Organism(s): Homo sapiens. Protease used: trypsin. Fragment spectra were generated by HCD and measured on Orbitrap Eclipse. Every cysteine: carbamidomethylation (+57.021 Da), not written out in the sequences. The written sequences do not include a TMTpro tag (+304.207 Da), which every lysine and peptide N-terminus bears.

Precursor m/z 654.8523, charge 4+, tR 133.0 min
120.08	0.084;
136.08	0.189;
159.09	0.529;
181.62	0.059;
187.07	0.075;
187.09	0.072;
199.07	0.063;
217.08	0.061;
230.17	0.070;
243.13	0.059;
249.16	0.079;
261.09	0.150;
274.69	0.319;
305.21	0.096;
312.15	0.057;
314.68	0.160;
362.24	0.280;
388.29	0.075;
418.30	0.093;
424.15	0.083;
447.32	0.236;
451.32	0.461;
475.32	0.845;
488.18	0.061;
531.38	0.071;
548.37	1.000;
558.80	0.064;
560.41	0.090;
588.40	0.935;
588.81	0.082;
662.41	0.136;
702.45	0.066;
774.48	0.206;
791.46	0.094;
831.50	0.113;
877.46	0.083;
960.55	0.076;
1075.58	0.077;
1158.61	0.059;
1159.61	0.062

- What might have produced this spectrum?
  GIIWGEDTLMEYLENPK (very high)

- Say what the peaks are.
  imm. Y = 136.08; imm. W = 159.09; int(GE) = 187.07; int(DT-H2O) = 199.07; int(DT) = 217.08; int(LE) = 243.13; int(ME) = 261.09; y2^2+ = 274.69; cleaved tag = 305.21; b1 = 362.24; int(MEY) = 424.15; a2 = 447.32; y1 = 451.32; b2 = 475.32; int(WGED) = 488.18; y2 = 548.37; a3 = 560.41; b3 = 588.40; y3 = 662.41; b4 = 774.48; y4 = 791.46; b5 = 831.50; b6 = 960.55; b7 = 1075.58; b8-H2O = 1158.61; b8-H2O iso1 = 1159.61

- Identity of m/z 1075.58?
  The signal at m/z 1075.58 corresponds to b7, namely the first 7 residues (GIIWGED), charge 1+.